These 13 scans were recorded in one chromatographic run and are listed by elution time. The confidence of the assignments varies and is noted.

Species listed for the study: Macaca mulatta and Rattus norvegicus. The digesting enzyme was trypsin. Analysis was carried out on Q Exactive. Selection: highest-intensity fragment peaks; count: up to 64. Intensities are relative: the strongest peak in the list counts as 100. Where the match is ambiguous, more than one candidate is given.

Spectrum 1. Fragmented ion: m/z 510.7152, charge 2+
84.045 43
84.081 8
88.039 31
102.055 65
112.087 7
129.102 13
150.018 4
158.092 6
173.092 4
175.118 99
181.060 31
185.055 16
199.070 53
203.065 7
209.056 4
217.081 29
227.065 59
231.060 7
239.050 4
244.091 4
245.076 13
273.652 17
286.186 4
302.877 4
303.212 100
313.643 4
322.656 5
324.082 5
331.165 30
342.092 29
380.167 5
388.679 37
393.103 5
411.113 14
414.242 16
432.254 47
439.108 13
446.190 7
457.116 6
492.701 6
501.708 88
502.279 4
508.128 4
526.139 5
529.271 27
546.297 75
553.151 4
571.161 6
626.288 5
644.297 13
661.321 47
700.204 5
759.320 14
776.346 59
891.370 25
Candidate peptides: {"EDDDNEKR": 0.99}
Mass error: +0.3 ppm; From protein: Protein CDV3 homolog (Cdv3, Q5XIM5)
Matched peaks: 84.05 is immonium E-H2O | 84.08 is immonium K-NH3 | 88.04 is immonium D | 102.06 is a1 | 112.09 is immonium R-NH3 | 158.09 is y1-NH3 | 175.12 is y1 | 203.07 is int. DD-CO | 217.08 is a2 | 227.07 is b2-H2O | 231.06 is int. DD | 244.09 is int. NE | 245.08 is b2 | 273.65 is y4++ | 286.19 is y2-NH3 | 303.21 is y2 | 322.66 is y5-NH3++ | 331.17 is y5++ | 342.09 is b3-H2O | 380.17 is y6-NH3++ | 388.68 is y6++ | 414.24 is y3-H2O | 432.25 is y3 | 446.19 is y7++ | 457.12 is b4-H2O | 501.71 is precursor-H2O++ | 529.27 is y4-NH3 | 546.30 is y4 | 571.16 is b5-H2O | 644.30 is y5-NH3 | 661.32 is y5 | 700.20 is b6-H2O | 759.32 is y6-NH3 | 776.35 is y6 | 891.37 is y7

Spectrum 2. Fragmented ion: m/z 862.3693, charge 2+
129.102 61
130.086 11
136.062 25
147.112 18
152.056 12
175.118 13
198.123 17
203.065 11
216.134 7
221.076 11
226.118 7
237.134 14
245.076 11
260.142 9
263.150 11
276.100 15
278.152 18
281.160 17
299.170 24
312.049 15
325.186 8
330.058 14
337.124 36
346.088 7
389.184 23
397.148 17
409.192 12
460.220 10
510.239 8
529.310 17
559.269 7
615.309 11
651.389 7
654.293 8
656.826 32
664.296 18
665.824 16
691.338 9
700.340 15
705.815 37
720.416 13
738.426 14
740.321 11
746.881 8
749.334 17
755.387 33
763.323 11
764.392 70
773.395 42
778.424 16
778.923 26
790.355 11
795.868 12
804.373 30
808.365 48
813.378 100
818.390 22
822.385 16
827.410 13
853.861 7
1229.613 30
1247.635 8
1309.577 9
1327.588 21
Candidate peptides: {"KST[+79.9663]PVRS[+79.9663]PGGSTMMK": 0.99}
Mass error: +0.3 ppm; From protein: Paralemmin-1 (Palm, Q920Q0)
Matched peaks: 129.10 is y1-H2O | 130.09 is y1-NH3 | 147.11 is y1 | 198.12 is b2-H2O | 216.13 is b2 | 260.14 is y2-H2O | 278.15 is y2 | 299.17 is b3-H3PO4 | 397.15 is b3 | 409.19 is y3 | 510.24 is y4 | 615.31 is y12-H3PO4++ | 651.39 is b6-H3PO4 | 654.29 is y6 | 664.30 is y12++ | 705.82 is y13-H3PO4++ | 740.32 is b14-H3PO4++ | 749.33 is y14-H3PO4++ | 790.36 is y8-H2O | 808.37 is y8 | 813.38 is precursor-H3PO4++ | 818.39 is b7-H3PO4 | 853.86 is precursor-NH3++ | 1229.61 is y12-H3PO4 | 1309.58 is y12-H2O | 1327.59 is y12

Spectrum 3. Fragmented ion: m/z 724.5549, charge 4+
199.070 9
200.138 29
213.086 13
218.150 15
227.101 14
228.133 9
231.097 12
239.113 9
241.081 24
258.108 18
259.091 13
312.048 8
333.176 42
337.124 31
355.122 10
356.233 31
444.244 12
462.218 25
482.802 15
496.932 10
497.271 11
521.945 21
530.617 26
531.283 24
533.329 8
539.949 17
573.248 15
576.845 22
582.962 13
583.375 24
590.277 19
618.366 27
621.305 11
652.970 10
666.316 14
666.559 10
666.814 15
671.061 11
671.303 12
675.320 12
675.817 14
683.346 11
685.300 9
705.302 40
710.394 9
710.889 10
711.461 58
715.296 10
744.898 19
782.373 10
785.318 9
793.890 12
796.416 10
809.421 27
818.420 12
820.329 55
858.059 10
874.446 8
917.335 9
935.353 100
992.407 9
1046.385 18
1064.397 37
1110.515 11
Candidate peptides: {"RKNLAKPGVTST[+79.9663]S[+79.9663]DSEEDDDQEGEK": 0.30, "RKNLAKPGVTST[+79.9663]SDS[+79.9663]EEDDDQEGEK": 0.25, "RKNLAKPGVTSTS[+79.9663]DS[+79.9663]EEDDDQEGEK": 0.20, "RKNLAKPGVTS[+79.9663]TS[+79.9663]DSEEDDDQEGEK": 0.10}
The fragments leave the site open.
From protein: PC4 and SFRS1-interacting protein (Psip1, Q812D1)
Matched peaks (first sequence): 200.14 is int. AK | 228.13 is int. NL | 231.10 is int. EE-CO | 241.08 is int. EE-H2O | 258.11 is int. QE | 259.09 is int. EE | 333.18 is y3 | 356.23 is b6++ | 462.22 is y4 | 482.80 is b9++ | 533.33 is b10++ | 573.25 is y5-NH3 | 576.85 is b11++ | 590.28 is y5 | 618.37 is b12-H3PO4++ | 705.30 is y6 | 711.46 is b6 | 820.33 is y7 | 935.35 is y8 | 1046.39 is y9-H2O | 1064.40 is y9

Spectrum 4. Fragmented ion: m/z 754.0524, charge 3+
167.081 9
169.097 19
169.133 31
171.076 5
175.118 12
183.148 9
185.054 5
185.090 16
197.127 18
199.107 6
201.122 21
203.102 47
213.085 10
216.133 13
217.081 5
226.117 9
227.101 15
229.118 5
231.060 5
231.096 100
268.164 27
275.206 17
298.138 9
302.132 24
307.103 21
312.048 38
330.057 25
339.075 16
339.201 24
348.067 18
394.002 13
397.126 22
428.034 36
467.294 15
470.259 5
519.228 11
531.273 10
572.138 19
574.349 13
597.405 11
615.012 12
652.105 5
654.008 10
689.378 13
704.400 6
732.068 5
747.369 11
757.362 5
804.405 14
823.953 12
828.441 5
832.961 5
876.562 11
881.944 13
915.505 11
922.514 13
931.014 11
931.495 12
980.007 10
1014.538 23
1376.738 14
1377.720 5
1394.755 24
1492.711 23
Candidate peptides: {"TEAPVAAKPLTS[+79.9663]PLDDAEVKK": 0.85, "TEAPVAAKPLT[+79.9663]SPLDDAEVKK": 0.10}
The fragments leave the site open.
Mass error: -2.0 ppm; From protein: Vesicle-associated membrane protein-associated protein B (Vapb, Q9Z269)
Matched peaks (first sequence): 203.10 is a2 | 213.09 is b2-H2O | 231.10 is b2 | 268.16 is int. APV | 275.21 is y2 | 298.14 is int. EAP | 302.13 is b3 | 339.20 is int. APVA | 467.29 is int. PVAAK | 574.35 is y5 | 689.38 is y6 | 804.41 is y7 | 832.96 is y16-H3PO4++ | 881.94 is y16++ | 931.01 is y18-H3PO4++ | 980.01 is y18++ | 1014.54 is y9 | 1394.76 is y13-H3PO4 | 1492.71 is y13

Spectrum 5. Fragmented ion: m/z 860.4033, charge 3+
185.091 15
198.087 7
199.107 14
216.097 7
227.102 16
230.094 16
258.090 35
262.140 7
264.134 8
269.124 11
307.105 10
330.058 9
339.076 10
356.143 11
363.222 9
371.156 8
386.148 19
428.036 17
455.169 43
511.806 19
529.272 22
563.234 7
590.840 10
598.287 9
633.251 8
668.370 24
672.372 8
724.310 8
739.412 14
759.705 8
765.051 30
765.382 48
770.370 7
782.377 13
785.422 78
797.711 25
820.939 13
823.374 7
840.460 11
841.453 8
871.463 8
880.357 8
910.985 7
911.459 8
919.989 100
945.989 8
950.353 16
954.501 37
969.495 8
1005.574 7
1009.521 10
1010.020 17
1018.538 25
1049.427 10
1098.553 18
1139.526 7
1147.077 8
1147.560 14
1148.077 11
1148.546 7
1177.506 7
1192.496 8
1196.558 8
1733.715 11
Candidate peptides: {"TSPC[+57.0215]QS[+79.9663]PTAPEYSAPSLPIRPSR": 0.98}
Mass error: -0.2 ppm; From protein: Synaptojanin-1 (Synj1, Q62910)
Matched peaks: 363.22 is y6++ | 386.15 is int. PC[+57.0215]Q | 511.81 is y9++ | 590.84 is y11++ | 672.37 is y12++ | 785.42 is y14++ | 797.71 is y21+++ | 820.94 is y15++ | 871.46 is y16++ | 910.99 is y17-H2O++ | 919.99 is y17++ | 954.50 is y18-H3PO4++ | 1005.57 is y9-NH3 | 1018.54 is y19-H3PO4++ | 1098.55 is y20-H3PO4++ | 1147.08 is y21-H3PO4++

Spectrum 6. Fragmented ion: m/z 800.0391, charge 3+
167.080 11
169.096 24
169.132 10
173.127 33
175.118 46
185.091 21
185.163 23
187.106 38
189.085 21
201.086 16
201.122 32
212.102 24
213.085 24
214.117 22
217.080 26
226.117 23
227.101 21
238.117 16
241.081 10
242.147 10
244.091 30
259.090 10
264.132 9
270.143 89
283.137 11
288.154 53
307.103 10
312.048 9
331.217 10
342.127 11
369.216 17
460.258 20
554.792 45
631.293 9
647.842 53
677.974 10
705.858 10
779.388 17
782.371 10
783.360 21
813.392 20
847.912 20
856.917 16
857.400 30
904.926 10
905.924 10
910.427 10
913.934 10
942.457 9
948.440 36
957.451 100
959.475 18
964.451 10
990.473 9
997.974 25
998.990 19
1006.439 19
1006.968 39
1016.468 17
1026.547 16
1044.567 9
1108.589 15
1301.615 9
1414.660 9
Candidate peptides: {"SSIVSNSS[+79.9663]FDSVPVSLHDERR": 0.85, "SSIVSNS[+79.9663]SFDSVPVSLHDERR": 0.15}
The fragments leave the site open.
Mass error: -0.3 ppm
Matched peaks (first sequence): 175.12 is y1 | 270.14 is b3-H2O | 288.15 is b3 | 331.22 is y2 | 369.22 is b4-H2O | 460.26 is y3 | 554.79 is y9++ | 647.84 is y11++ | 813.39 is y14-H3PO4++ | 856.92 is y15-H3PO4++ | 913.93 is y16-H3PO4++ | 957.45 is y17-H3PO4++ | 1006.44 is y17++ | 1108.59 is y9

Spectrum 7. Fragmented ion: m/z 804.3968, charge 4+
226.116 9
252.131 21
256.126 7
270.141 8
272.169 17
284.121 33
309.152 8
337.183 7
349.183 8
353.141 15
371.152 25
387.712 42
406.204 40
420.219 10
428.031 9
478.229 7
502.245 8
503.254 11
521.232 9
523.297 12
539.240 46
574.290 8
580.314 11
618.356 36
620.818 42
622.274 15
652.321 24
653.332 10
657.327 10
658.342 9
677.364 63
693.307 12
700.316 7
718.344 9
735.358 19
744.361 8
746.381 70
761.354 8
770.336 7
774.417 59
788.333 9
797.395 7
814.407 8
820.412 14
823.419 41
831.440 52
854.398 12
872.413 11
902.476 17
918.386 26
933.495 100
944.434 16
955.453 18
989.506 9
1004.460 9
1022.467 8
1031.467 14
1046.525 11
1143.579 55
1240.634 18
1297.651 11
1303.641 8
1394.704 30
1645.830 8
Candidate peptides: {"VVT[+79.9663]PPAASDIPADSPAPGPPGPPGSAGPPGPPGPR": 0.90, "VVTPPAAS[+79.9663]DIPADSPAPGPPGPPGSAGPPGPPGPR": 0.05}
The fragments leave the site open.
Mass error: +2.6 ppm
Matched peaks (first sequence): 226.12 is int. APG | 252.13 is int. PGP | 256.13 is int. SPA | 272.17 is y2 | 284.12 is int. PAD | 309.15 is int. GPPG | 337.18 is int. PPAA | 349.18 is int. PGPP | 371.15 is int. PADS | 387.71 is y8++ | 406.20 is int. PGPPG | 420.22 is int. PAPGP | 503.25 is int. PGPPGP | 523.30 is y5 | 539.24 is int. PPAASD | 580.31 is y6 | 618.36 is b7-H3PO4 | 620.82 is y14++ | 677.36 is y7 | 746.38 is y17++ | 774.42 is y8 | 814.41 is y9-NH3 | 820.41 is b9-H3PO4 | 823.42 is y19++ | 831.44 is y9 | 902.48 is y10 | 918.39 is b9 | 933.50 is b10-H3PO4 | 989.51 is y11 | 1031.47 is b10 | 1046.53 is y12 | 1143.58 is y13 | 1240.63 is y14 | 1297.65 is y15 | 1303.64 is b14-H3PO4 | 1394.70 is y16 | 1645.83 is y19

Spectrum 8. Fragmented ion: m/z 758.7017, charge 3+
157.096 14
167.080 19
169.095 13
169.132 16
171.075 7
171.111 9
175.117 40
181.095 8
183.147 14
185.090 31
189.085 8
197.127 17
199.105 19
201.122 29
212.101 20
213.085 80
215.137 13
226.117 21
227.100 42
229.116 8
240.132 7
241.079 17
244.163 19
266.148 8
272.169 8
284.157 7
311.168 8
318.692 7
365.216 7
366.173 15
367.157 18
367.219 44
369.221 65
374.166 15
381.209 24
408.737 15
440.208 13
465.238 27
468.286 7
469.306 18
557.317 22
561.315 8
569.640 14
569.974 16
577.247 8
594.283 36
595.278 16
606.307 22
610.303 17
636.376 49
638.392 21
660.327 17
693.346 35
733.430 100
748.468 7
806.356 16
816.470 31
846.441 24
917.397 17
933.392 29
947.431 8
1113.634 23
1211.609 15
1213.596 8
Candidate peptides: {"QEPDPGPNVEPSIT[+79.9663]PPAVPPR": 0.85, "none of these": 0.15}
Mass error: +4.5 ppm
Matched peaks: 175.12 is y1 | 241.08 is b2-NH3 | 266.15 is int. PPA | 272.17 is y2 | 311.17 is int. PNV | 318.69 is y6++ | 365.22 is int. PPAV | 366.17 is int. PGPN | 367.16 is int. PDPG | 367.22 is y7++ | 369.22 is y3 | 408.74 is y8-H3PO4++ | 440.21 is int. PNVE | 465.24 is int. PGPNV | 468.29 is y4 | 557.32 is y11-H3PO4++ | 594.28 is int. PGPNVE | 606.31 is y11++ | 636.38 is y6 | 733.43 is y7 | 816.47 is y8-H3PO4 | 917.40 is b9-NH3 | 1113.63 is y11-H3PO4 | 1211.61 is y11

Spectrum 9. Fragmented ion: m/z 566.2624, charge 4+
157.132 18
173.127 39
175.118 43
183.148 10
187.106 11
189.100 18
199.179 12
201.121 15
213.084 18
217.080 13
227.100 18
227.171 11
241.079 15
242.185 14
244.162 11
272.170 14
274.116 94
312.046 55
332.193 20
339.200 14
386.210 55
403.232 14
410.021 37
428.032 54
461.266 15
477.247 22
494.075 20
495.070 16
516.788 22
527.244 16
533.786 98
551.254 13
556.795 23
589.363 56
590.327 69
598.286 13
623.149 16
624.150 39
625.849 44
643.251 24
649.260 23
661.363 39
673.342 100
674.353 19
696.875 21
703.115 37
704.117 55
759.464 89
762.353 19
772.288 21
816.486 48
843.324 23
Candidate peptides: {"SES[+79.9663]EVEEAAAIIAQRPDNPR": 0.75, "S[+79.9663]ESEVEEAAAIIAQRPDNPR": 0.15}
The fragments leave the site open.
Matched peaks (first sequence): 175.12 is y1 | 217.08 is b2 | 272.17 is y2 | 386.21 is y3 | 477.25 is y8++ | 533.79 is y9++ | 590.33 is y10++ | 598.29 is y5 | 625.85 is y11++ | 643.25 is b6-H3PO4 | 661.36 is y12++ | 696.88 is y13++ | 772.29 is b7-H3PO4 | 843.32 is b8-H3PO4

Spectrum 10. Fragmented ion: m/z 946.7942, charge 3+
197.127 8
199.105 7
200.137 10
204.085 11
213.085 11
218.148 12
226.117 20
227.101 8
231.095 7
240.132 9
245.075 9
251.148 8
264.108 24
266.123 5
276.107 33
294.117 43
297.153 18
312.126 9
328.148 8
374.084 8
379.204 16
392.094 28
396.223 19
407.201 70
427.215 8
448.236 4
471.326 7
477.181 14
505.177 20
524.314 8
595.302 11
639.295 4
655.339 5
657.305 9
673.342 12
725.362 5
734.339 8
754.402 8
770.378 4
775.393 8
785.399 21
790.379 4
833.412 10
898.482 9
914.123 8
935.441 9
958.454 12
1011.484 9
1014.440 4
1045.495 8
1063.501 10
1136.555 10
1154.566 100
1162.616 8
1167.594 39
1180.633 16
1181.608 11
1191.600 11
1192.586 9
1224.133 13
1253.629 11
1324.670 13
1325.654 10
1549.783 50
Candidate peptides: {"S[+79.9663]SHLPTEVTEKPQAVPVSFEFTEAK": 0.85, "SS[+79.9663]HLPTEVTEKPQAVPVSFEFTEAK": 0.10}
The fragments leave the site open.
Mass error: +2.9 ppm; From protein: Microtubule-associated protein 1B (Map1b, P15205)
Matched peaks (first sequence): 197.13 is int. VP | 199.11 is int. PT | 200.14 is y2-H2O | 213.09 is int. TE-H2O | 218.15 is y2 | 226.12 is int. PQ | 231.10 is int. TE | 251.15 is int. HL | 294.12 is b3-H3PO4 | 297.15 is int. PQA | 328.15 is int. PTE | 374.08 is b3-H2O | 392.09 is b3 | 396.22 is int. PQAV | 407.20 is b4-H3PO4 | 427.22 is int. PTEV | 448.24 is y4 | 477.18 is a4 | 505.18 is b4 | 595.30 is y5 | 657.31 is int. PTEVTE | 734.34 is b7-H3PO4 | 775.39 is y14++ | 833.41 is b8-H3PO4 | 914.12 is precursor-H3PO4+++ | 958.45 is y8 | 1063.50 is b10-H3PO4 | 1136.56 is y10-H2O | 1154.57 is y10 | 1167.59 is y21++ | 1191.60 is b11-H3PO4 | 1224.13 is y22++ | 1253.63 is y11 | 1324.67 is y12 | 1549.78 is y14

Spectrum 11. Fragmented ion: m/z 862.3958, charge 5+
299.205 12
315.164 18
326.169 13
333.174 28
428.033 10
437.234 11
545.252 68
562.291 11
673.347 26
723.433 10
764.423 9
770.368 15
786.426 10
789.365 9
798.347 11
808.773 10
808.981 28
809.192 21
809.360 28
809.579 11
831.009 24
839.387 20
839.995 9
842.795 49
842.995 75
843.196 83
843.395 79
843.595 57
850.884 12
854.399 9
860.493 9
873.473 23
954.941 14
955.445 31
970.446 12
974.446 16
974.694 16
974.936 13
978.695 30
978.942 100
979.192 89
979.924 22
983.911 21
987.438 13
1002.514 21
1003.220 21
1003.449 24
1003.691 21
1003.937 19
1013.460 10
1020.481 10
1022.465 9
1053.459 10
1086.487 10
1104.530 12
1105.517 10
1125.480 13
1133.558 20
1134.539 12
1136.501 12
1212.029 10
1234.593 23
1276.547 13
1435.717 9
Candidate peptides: {"VAKPDLVHQEAVDKEESYES[+79.9663]SGEHESLTMESLKPDEGK": 0.30, "VAKPDLVHQEAVDKEESYESSGEHES[+79.9663]LTMESLKPDEGK": 0.30, "VAKPDLVHQEAVDKEESYESS[+79.9663]GEHESLTMESLKPDEGK": 0.10, "VAKPDLVHQEAVDKEES[+79.9663]YESSGEHESLTMESLKPDEGK": 0.10, "none of these": 0.20}
The fragments leave the site open.
From protein: Microtubule-associated protein 2 (Map2, P15146)
Matched peaks (first sequence): 299.21 is b3 | 315.16 is y3-H2O | 326.17 is int. PDL | 333.17 is y3 | 437.23 is y8++ | 545.25 is y5 | 562.29 is int. PDLVH | 673.35 is y6 | 723.43 is b7 | 786.43 is y7 | 842.80 is precursor-H3PO4^5 | 843.00 is precursor-H3PO4^5 isotope | 843.20 is precursor-H3PO4^5 2nd isotope | 843.40 is precursor-H3PO4^5 3rd isotope | 860.49 is b8 | 873.47 is y8 | 978.94 is y18-NH3++ | 987.44 is y18++ | 1002.51 is y9 | 1086.49 is y20-H3PO4++ | 1133.56 is y10 | 1234.59 is y11

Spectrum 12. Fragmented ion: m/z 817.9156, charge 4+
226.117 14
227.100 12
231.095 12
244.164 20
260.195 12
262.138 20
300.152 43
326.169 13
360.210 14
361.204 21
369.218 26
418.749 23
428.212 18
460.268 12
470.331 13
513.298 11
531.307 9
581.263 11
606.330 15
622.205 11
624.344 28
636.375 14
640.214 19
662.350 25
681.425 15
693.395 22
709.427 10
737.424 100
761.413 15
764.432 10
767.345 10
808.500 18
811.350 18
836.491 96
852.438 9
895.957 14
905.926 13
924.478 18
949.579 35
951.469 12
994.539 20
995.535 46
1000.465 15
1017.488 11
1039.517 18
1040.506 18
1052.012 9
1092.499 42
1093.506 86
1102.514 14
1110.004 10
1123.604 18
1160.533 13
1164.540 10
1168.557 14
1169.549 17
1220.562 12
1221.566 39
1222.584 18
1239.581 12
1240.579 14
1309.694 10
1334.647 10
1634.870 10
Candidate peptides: {"RPTPATLVLTSDQSS[+79.9663]PEVDEDRIPNPLLK": 0.80, "RPTPATLVLTSDQS[+79.9663]SPEVDEDRIPNPLLK": 0.05}
The fragments leave the site open.
From protein: Protein phosphatase 1 regulatory subunit 1A (Ppp1r1a, P19103)
Matched peaks (first sequence): 227.10 is int. PE | 260.20 is y2 | 326.17 is int. PEV | 360.21 is b7-H2O++ | 369.22 is b7++ | 418.75 is b8++ | 470.33 is y4 | 606.33 is b6-H2O | 624.34 is b6 | 681.43 is y6 | 709.43 is a7 | 737.42 is b7 | 808.50 is a8 | 836.49 is b8 | 852.44 is y15-H3PO4++ | 895.96 is y16-H3PO4++ | 949.58 is b9 | 1000.47 is y17-NH3++ | 1017.49 is y18-H3PO4++ | 1093.51 is b20-H2O++ | 1102.51 is b20++ | 1110.00 is y19++ | 1160.53 is y20++ | 1309.69 is y11 | 1634.87 is y14
Likely interfering peptide: EEDHEPDKTEAEDYVMAVVDK, 3+, precursor 817.03. Ions: 262.14 is y2 | 361.20 is y3 | 531.31 is y5 | 640.21 is b5 | 662.35 is y6 | 761.41 is y7 | 924.48 is y8 | 1239.58 is y11

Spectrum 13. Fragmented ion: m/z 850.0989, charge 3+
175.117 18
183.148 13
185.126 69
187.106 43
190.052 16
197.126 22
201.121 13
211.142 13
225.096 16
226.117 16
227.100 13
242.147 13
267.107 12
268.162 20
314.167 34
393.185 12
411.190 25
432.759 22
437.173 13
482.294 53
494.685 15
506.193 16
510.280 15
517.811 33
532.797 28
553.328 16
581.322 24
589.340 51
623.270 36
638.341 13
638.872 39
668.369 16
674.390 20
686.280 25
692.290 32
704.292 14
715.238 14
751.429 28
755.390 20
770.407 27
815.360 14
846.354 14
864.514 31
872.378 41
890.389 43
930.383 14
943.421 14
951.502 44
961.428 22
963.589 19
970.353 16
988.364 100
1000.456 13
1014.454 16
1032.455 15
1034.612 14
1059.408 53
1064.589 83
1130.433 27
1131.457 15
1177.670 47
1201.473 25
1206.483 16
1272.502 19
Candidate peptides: {"LAEPVASSPVLIVAAAAPTS[+79.9663]PDHSPA": 0.98}
Mass error: +5.0 ppm; From protein: CACN subunit beta associated regulatory protein (Cbarp, F1MAS1)
Matched peaks: 185.13 is b2 | 187.11 is y2 | 197.13 is int. PV | 225.10 is int. HS | 227.10 is int. EP | 242.15 is int. VAA | 268.16 is int. PVA | 314.17 is b3 | 393.19 is y4-H2O | 411.19 is y4 | 437.17 is int. PDHS | 494.69 is y9++ | 553.33 is a6 | 581.32 is b6 | 623.27 is y6 | 692.29 is y7-H3PO4 | 715.24 is int. PTS[+79.9663]PDH | 755.39 is b8 | 890.39 is y9-H3PO4 | 951.50 is b10 | 961.43 is y10-H3PO4 | 970.35 is y9-H2O | 988.36 is y9 | 1032.46 is y11-H3PO4 | 1059.41 is y10 | 1064.59 is b11 | 1130.43 is y11 | 1177.67 is b12 | 1201.47 is y12 | 1272.50 is y13